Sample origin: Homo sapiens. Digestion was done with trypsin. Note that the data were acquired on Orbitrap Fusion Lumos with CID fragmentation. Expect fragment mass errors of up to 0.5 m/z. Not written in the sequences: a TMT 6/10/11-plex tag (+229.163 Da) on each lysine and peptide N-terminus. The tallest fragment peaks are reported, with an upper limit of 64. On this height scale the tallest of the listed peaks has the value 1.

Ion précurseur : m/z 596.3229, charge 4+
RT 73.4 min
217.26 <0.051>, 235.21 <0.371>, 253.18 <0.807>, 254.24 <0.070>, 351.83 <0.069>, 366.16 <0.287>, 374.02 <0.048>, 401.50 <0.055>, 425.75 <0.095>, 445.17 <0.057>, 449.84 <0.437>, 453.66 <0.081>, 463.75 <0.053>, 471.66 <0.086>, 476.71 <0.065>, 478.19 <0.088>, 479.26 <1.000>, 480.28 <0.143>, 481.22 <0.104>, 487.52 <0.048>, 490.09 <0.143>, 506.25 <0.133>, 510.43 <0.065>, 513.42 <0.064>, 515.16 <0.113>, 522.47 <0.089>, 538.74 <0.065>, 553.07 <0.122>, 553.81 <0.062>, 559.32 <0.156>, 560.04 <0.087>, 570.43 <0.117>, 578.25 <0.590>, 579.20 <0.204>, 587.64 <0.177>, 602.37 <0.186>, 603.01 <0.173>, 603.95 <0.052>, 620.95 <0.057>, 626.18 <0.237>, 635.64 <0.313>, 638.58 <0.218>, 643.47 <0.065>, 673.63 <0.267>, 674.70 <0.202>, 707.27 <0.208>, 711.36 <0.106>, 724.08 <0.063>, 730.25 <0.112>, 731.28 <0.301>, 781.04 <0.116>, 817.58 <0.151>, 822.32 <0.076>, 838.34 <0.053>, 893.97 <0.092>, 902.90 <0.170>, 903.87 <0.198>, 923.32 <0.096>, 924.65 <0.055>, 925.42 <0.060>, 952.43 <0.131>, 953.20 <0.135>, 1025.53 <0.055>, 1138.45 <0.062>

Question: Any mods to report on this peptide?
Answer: Modifications to report: none.

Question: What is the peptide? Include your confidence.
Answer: MEIVDHALHALTDEVIIPH
Probability correct: 0.99

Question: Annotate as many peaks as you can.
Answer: 253.18 (y2); 366.16 (y3); 479.26 (y4); 578.25 (y5); 707.27 (y6); 822.32 (y7); 923.32 (y8); 490.09 (b2); 1025.53 (b7); 513.42 (b7++); 1138.45 (b8); 638.58 (b9++); 449.84 (b10+++); 730.25 (b11++); 781.04 (b12++); 838.34 (b13++); 902.90 (b14++); 602.37 (b14+++); 952.43 (b15++); 635.64 (b15+++); 235.21 (y2-H2O); 893.97 (b14-H2O++); 480.28 (y4 13C); 579.20 (y5 13C)

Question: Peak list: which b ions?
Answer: b2, b7, b8, b9, b10, b11, b12, b13, b14 and b15.

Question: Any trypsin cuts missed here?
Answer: No missed sites.

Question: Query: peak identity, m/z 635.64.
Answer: m/z 635.64 is b15+++: the first 15 residues (MEIVDHALHALTDEV), charge 3+.